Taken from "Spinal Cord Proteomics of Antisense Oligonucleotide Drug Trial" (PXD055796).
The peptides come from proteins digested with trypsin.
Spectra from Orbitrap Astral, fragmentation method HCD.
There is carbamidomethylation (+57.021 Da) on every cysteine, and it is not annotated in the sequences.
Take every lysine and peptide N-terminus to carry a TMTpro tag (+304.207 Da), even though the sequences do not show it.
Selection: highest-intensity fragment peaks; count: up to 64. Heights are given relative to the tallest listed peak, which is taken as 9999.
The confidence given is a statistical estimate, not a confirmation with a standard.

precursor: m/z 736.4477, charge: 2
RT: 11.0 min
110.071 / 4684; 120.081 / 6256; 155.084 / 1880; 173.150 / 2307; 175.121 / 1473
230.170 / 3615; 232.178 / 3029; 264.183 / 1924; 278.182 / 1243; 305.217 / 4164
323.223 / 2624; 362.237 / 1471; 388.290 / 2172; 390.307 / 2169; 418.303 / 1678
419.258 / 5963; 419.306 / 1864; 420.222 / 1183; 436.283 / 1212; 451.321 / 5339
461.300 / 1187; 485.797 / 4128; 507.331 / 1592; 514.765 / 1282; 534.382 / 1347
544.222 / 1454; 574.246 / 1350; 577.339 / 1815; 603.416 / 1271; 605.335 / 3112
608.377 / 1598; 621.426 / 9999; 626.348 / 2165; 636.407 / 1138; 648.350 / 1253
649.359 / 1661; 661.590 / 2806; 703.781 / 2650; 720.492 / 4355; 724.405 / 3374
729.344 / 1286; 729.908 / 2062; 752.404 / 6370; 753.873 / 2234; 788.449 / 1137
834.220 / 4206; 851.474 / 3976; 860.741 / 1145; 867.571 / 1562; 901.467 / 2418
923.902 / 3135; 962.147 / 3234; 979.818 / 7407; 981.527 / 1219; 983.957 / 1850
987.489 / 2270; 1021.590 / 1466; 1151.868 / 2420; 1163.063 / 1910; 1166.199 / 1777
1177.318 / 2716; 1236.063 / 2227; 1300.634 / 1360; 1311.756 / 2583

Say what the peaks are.
y1 at 451.321 | y3 at 621.426 | y4 at 720.492 | y5 at 867.571 | b1 at 419.258 | b2 at 605.335 | b3 at 752.404 | b4 at 851.474 | b6 at 1021.590 | y3-H2O at 603.416 | a2 at 577.339 | a3 at 724.405 | imm F at 120.081 | whole tag at 305.217

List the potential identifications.
NWFVGLK, probability 98%

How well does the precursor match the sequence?
Calc. m/z 736.4495, error -2.4 ppm.